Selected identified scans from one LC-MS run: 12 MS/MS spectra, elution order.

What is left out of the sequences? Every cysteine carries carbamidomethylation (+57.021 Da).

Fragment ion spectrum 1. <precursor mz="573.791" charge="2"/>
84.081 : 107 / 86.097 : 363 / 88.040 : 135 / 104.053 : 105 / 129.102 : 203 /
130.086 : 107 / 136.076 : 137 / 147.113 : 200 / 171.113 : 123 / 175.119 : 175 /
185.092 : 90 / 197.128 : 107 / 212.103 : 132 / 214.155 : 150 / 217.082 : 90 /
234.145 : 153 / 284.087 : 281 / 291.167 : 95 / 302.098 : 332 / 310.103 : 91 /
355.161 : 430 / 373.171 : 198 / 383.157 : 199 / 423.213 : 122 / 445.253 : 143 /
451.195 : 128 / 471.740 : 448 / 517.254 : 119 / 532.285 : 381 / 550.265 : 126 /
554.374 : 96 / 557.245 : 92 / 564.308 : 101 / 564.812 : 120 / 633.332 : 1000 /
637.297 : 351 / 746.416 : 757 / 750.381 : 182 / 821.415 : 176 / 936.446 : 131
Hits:
* EGDVLTSAQAR - 99%
Monoisotopic mass: 1145.5677 Da | Protein: Ribosome assembly factor mrt4 (GL50803_0013412, A0A644FAD8) | Order not shown by the fragments: E1-D3, A8-A10
Fragment assignments: [(633.332, "y6"), (746.416, "y7"), (532.285, "y5"), (86.097, "immonium L/I"), (302.098, "b3"), (284.087, "b3-H2O"), (383.157, "b4-H2O"), (175.119, "y1"), (445.253, "y4"), (88.040, "immonium D")]
Likely interfering peptide: NPDALSVCSGK (2+, m/z 574.27): y1 147.113, b2 212.103, y3 291.167, y4 451.195, y5 550.265, y6 637.297, y7 750.381, y8 821.415, y9 936.446

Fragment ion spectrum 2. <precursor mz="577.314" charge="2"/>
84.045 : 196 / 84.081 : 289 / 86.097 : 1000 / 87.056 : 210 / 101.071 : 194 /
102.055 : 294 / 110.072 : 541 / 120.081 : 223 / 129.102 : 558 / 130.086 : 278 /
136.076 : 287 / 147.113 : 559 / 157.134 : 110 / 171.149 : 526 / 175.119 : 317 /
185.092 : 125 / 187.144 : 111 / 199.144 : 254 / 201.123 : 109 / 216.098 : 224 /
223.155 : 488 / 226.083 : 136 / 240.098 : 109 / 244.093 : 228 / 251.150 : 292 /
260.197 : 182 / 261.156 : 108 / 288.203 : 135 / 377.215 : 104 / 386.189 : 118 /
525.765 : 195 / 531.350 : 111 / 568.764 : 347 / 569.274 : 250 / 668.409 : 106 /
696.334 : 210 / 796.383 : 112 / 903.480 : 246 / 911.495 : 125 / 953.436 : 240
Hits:
* HIALLESENK - 90%
Monoisotopic mass: 1152.6139 Da | Protein: Ankyrin repeat protein 1 (GL50803_0016471, D3KGW3) | Order not shown by the fragments: H1-I2, A3-E8
Fragment assignments: [(86.097, "immonium L/I"), (147.113, "y1"), (129.102, "y1-H2O"), (110.072, "immonium H"), (223.155, "a2"), (102.055, "immonium E"), (251.150, "b2"), (84.081, "immonium K-NH3"), (130.086, "y1-NH3"), (903.480, "y8"), (87.056, "immonium N"), (84.045, "immonium E-H2O"), (261.156, "y2")]

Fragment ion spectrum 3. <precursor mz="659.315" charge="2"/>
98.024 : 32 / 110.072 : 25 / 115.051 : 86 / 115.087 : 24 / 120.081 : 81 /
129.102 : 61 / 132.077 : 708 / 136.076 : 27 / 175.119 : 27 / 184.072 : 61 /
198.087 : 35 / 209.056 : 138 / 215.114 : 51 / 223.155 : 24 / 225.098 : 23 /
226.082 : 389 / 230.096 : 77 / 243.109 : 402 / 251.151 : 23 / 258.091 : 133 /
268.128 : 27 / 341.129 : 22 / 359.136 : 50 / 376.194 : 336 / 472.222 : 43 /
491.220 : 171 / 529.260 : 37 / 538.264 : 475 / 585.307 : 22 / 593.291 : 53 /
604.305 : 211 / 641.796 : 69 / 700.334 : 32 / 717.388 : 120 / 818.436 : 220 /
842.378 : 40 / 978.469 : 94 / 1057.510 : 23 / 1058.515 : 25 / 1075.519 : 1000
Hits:
* NQPCTLIDGSGR - 99%
Monoisotopic mass: 1316.6143 Da | Protein: NADH oxidase (GL50803_0033769, A0A644EYY1) | Order not shown by the fragments: N1-Q2, G9-G11
Fragment assignments: [(1075.519, "y10"), (538.264, "y10++"), (243.109, "b2"), (226.082, "b2-NH3"), (376.194, "y4"), (818.436, "y8"), (604.305, "y6"), (491.220, "y5"), (258.091, "int. PC"), (717.388, "y7"), (978.469, "y9"), (230.096, "int. PC-CO"), (593.291, "y11-H2O++"), (215.114, "a2"), (359.136, "int. PCT"), (472.222, "int. PCTL"), (529.260, "y10-H2O++"), (700.334, "int. PCTLID"), (175.119, "y1"), (1058.515, "y10-H2O isotope"), (1057.510, "y10-H2O"), (225.098, "b2-H2O"), (585.307, "int. PCTLI"), (341.129, "int. PCT-H2O")]

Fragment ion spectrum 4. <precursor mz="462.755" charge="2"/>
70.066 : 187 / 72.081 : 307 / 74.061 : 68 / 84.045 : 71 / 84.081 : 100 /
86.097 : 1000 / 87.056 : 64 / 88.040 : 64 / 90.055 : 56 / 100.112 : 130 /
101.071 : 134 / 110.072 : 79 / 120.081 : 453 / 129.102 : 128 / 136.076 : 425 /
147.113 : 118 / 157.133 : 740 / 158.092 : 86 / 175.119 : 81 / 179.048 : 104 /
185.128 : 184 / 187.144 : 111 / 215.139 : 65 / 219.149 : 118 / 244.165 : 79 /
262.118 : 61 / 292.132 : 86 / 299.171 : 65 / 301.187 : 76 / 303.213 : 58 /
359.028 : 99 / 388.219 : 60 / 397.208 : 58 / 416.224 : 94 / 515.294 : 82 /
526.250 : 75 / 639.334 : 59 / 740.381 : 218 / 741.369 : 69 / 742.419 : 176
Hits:
* AITIESYK - 99%
Monoisotopic mass: 923.4964 Da | Protein: Acid sphingomyelinase (GL50803_008360, A8BRU8) | Order not shown by the fragments: A1-I2, S6-Y7
Fragment assignments: [(86.097, "immonium L/I"), (157.133, "a2"), (136.076, "immonium Y"), (740.381, "y6"), (185.128, "b2"), (129.102, "y1-H2O"), (147.113, "y1"), (187.144, "int. IT-CO"), (84.081, "immonium K-NH3"), (526.250, "y4"), (84.045, "immonium E-H2O"), (74.061, "immonium T"), (215.139, "int. IT"), (639.334, "y5"), (397.208, "y3")]

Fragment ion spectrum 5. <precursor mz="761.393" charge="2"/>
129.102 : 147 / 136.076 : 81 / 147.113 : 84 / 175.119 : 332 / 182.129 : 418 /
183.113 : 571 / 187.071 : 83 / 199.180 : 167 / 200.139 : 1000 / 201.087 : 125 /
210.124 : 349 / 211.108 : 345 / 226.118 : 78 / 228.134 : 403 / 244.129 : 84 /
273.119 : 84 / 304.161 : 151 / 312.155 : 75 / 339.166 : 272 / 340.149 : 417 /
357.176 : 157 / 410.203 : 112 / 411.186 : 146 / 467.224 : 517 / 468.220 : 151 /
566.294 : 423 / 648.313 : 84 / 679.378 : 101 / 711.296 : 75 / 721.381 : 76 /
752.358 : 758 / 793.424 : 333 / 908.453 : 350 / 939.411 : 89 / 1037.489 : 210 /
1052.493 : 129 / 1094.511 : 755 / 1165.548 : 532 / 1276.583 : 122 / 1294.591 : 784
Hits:
* LIDKSDTCELSLK - 90%
Monoisotopic mass: 1520.7756 Da | Order not shown by the fragments: D3-K4, S5-C8, E9-L12
Fragment assignments: [(467.224, "b8++"), (199.180, "a2"), (129.102, "y1-H2O"), (1052.493, "y9"), (147.113, "y1"), (648.313, "y11++")]

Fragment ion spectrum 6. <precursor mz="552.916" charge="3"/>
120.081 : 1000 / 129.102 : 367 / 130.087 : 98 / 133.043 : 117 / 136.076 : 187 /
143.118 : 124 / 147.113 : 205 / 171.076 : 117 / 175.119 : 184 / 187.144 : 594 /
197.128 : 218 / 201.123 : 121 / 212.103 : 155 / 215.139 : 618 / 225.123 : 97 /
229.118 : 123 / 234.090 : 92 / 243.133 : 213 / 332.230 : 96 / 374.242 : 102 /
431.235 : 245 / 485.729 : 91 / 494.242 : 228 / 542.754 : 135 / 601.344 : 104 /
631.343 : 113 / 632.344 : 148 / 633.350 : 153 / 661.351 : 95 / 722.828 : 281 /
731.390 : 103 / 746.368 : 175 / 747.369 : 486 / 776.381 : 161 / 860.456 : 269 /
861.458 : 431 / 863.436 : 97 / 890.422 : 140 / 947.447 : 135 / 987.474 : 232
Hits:
* CTGGFFPNDDVDGKK - 90%
Monoisotopic mass: 1655.7250 Da | Protein: VSP (GL50803_0050379, A0A644EY08) | Order not shown by the fragments: C1-F6, D10-D12, G13-K14
Fragment assignments: [(120.081, "immonium F"), (129.102, "y1-H2O"), (987.474, "y9"), (494.242, "y9++"), (147.113, "y1"), (776.381, "y7"), (890.422, "y8"), (133.043, "a1"), (130.087, "y1-NH3"), (332.230, "y3"), (661.351, "y6"), (234.090, "a2"), (485.729, "y9-NH3++")]

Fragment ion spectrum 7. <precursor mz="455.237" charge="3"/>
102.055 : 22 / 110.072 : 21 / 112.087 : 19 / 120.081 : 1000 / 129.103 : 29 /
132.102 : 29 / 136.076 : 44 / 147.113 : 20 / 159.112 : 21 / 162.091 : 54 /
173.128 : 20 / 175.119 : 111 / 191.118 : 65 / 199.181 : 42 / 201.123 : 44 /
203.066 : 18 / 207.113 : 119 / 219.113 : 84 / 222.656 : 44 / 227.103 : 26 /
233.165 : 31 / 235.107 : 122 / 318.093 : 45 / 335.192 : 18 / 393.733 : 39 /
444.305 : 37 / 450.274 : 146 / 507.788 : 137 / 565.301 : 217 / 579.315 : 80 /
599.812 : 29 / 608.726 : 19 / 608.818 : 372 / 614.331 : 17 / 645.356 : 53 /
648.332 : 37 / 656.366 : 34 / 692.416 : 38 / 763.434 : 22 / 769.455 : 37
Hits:
* FSDDILNDLRR - 99%
Monoisotopic mass: 1362.6892 Da | Protein: Uncharacterized protein (GL50803_00102728, A8B397) | Order not shown by the fragments: L6-D8, L9-R10
Fragment assignments: [(120.081, "immonium F"), (608.818, "y10++"), (565.301, "y9++"), (450.274, "y7++"), (507.788, "y8++"), (235.107, "b2"), (207.113, "a2"), (175.119, "y1"), (318.093, "int. SDD"), (222.656, "y3++"), (393.733, "y6++"), (444.305, "y3"), (599.812, "y10-H2O++"), (112.087, "immonium R-NH3"), (203.066, "int. SD")]

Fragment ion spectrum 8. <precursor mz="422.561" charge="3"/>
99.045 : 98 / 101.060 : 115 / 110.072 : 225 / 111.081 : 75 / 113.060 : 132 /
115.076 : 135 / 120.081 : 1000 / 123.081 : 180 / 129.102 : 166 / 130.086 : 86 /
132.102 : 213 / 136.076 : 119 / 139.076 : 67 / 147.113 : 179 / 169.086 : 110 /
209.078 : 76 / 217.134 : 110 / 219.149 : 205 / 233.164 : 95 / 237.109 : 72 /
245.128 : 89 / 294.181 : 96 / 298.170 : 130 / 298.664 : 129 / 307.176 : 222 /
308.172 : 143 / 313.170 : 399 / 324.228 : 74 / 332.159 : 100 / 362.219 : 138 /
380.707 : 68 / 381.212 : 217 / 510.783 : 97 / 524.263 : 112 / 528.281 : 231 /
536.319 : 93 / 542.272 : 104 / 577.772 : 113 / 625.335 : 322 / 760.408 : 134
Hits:
* GLHFSVPFSFK - 99%
Monoisotopic mass: 1264.6604 Da | Protein: peptidylprolyl isomerase (GL50803_0010570, A8BK50) | Order not shown by the fragments: G1-H3, F4-S5
Fragment assignments: [(120.081, "immonium F"), (313.170, "y5++"), (625.335, "y5"), (528.281, "y4"), (110.072, "immonium H"), (381.212, "y3"), (147.113, "y1"), (129.102, "y1-H2O"), (308.172, "b3"), (524.263, "b5-H2O"), (217.134, "int. PF-CO"), (542.272, "b5"), (332.159, "int. PFS"), (294.181, "y2"), (245.128, "int. PF"), (130.086, "y1-NH3")]

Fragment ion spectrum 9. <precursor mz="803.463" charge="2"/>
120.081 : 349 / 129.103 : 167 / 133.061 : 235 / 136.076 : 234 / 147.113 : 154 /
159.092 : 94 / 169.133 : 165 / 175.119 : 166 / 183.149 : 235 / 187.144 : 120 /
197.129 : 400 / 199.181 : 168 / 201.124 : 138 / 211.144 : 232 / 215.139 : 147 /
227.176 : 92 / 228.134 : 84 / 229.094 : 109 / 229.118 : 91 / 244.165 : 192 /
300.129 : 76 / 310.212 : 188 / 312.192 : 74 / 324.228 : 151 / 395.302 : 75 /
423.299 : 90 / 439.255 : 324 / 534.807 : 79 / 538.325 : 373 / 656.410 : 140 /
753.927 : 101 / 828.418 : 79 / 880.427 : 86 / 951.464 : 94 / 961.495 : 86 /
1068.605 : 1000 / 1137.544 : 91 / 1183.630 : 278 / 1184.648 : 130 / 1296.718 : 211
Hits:
* VPILDPSVEPLLASR - 99%
Monoisotopic mass: 1604.9138 Da | Protein: Uncharacterized protein (GL50803_0041569, A8BR52) | Order not shown by the fragments: P6-E9, P10-S14
Fragment assignments: [(1068.605, "y10"), (197.129, "b2"), (538.325, "b5"), (439.255, "int. PILD"), (1183.630, "y11"), (183.149, "int. PI-CO"), (211.144, "int. PI"), (1296.718, "y12"), (310.212, "b3"), (199.181, "int. IL-CO"), (175.119, "y1"), (169.133, "a2"), (324.228, "int. PIL"), (656.410, "y6"), (201.124, "int. LD-CO"), (753.927, "y14++"), (227.176, "int. IL"), (229.118, "int. LD"), (423.299, "b4"), (534.807, "y10++"), (395.302, "a4")]

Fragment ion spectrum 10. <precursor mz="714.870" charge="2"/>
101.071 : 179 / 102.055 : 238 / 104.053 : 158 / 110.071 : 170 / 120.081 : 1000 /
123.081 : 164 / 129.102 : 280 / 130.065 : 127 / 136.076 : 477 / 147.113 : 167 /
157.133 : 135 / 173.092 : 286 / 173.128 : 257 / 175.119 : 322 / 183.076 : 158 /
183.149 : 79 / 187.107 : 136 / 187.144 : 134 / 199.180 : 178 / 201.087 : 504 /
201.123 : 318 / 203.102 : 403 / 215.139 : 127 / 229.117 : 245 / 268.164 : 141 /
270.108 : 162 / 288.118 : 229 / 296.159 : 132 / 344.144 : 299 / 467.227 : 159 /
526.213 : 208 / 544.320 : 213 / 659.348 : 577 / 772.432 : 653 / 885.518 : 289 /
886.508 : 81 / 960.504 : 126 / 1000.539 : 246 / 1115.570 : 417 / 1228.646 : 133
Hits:
* EALDDLIDNALAR - 99%
Monoisotopic mass: 1427.7256 Da | Protein: Protein phosphatase 2C-like protein (GL50803_009293, A8BBQ9) | Order not shown by the fragments: E1-A2, N9-A12
Fragment assignments: [(772.432, "y7"), (659.348, "y6"), (201.087, "b2"), (1115.570, "y10"), (175.119, "y1"), (201.123, "int. LD-CO"), (344.144, "int. LDD"), (885.518, "y8"), (173.092, "a2"), (1000.539, "y9"), (229.117, "int. LD"), (102.055, "a1"), (544.320, "y5"), (526.213, "b5-H2O"), (183.076, "b2-H2O"), (1228.646, "y11"), (296.159, "b3-H2O")]

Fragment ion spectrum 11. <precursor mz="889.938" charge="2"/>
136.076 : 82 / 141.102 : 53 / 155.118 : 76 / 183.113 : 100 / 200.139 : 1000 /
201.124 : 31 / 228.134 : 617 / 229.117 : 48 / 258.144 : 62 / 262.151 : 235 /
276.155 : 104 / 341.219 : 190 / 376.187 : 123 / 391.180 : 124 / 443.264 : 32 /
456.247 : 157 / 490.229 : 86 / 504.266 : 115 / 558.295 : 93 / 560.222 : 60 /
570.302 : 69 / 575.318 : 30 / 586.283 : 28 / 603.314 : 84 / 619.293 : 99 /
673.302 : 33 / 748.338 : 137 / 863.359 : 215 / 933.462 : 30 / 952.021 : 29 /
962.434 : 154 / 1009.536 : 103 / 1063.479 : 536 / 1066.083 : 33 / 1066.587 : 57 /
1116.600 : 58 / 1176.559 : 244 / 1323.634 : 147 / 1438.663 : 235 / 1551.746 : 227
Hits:
* NILDFITVDEDIDEK - 99%
Monoisotopic mass: 1777.8622 Da | Protein: Nucleolar GTP-binding protein 1 (GL50803_0016371, A8BMM8) | Order not shown by the fragments: N1-I2, E14-K15
Fragment assignments: [(200.139, "a2"), (228.134, "b2"), (1063.479, "y9"), (1176.559, "y10"), (1438.663, "y12"), (1551.746, "y13"), (863.359, "y7"), (341.219, "b3"), (456.247, "b4"), (962.434, "y8"), (1323.634, "y11"), (748.338, "y6"), (391.180, "y3"), (376.187, "int. LDF"), (504.266, "y4"), (276.155, "y2"), (183.113, "int. TV-H2O"), (619.293, "y5"), (603.314, "b5"), (258.144, "y2-H2O"), (229.117, "int. LD"), (201.124, "int. TV"), (575.318, "a5"), (586.283, "b5-NH3")]

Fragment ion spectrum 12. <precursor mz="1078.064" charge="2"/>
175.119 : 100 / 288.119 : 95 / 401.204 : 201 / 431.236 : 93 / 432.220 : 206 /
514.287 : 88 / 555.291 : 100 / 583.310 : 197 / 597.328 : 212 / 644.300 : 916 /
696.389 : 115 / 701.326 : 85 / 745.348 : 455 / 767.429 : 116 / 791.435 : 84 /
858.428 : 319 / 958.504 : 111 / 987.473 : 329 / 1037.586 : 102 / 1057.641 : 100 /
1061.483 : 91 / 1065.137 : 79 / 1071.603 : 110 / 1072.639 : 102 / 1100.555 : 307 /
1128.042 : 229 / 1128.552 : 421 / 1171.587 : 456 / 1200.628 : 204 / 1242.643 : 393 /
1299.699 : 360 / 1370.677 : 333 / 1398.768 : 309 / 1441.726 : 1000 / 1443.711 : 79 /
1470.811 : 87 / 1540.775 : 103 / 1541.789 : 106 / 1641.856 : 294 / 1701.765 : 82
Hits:
* ASELLTVAQAALELTPDQER - 99%
Monoisotopic mass: 2154.1168 Da | Protein: Coiled-coil protein (GL50803_00113677, A0A644F1V6) | Order not shown by the fragments: A1-E3, T6-V7, P16-D17, Q18-E19
Fragment assignments: [(1441.726, "y13"), (644.300, "y5"), (1171.587, "y10"), (745.348, "y6"), (1242.643, "y11"), (1370.677, "y12"), (987.473, "y8"), (858.428, "y7"), (1100.555, "y9"), (1641.856, "y15"), (597.328, "b6-H2O"), (432.220, "y3"), (401.204, "b4"), (767.429, "b8-H2O"), (696.389, "b7-H2O"), (175.119, "y1"), (288.119, "b3"), (514.287, "b5")]

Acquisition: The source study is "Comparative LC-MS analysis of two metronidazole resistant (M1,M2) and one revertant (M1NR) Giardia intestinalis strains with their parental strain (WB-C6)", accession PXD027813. The sample was prepared from Giardia lamblia ATCC 50803. Sample details: material: trophozoite cells; medium: TYI-S-33; strain: WB-C6; genotype: parental, metronidazole sensitive. Cleavage enzyme: trypsin. Spectra from Q Exactive Plus, fragmentation method HCD.